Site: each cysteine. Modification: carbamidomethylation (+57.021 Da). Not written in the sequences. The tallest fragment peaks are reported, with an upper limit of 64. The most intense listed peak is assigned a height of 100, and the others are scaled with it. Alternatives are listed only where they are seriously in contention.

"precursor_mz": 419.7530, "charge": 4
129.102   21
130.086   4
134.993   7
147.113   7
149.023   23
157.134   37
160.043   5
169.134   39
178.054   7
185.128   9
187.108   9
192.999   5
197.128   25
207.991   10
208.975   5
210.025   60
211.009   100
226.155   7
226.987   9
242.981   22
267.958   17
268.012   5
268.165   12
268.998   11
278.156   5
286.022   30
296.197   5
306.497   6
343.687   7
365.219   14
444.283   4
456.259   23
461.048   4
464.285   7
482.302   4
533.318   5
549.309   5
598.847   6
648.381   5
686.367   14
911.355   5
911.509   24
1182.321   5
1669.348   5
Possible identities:
1. ALPVVSVVPKHVATMK 99%
Modified residues: none; Chemical formula: C77H134N20O19S; Calculated monoisotopic mass: 1674.9855 Da; Mass error: -1.5 ppm; Bond coverage: 8 of 15; Measured neutral mass: 1674.983 Da; Residues whose order the peaks leave open: A1-L2, P3-V4, S6-V8, P9-K10, V12-T14
Peak labels: 147.113 is y1 +K, 278.156 is y2 +M, 549.309 is y5 +VAT, 686.367 is y6 +H, 343.687 is y6^2+, 911.509 is y8 +PK, 456.259 is y8^2+, 598.847 is y11^2+ +SVV, 648.381 is y12^2+ +V, 185.128 is b2 +AL, 129.102 is y1-H2O, 130.086 is y1-NH3, 157.134 is a2, 296.197 is int PVV, 482.302 is int PVVSV, 533.318 is int PKHVA

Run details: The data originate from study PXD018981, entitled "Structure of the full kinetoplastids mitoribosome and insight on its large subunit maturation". The study's record names Leishmania tarentolae and Trypanosoma cruzi cruzi. Digestion: trypsin. MS/MS acquired on Q Exactive.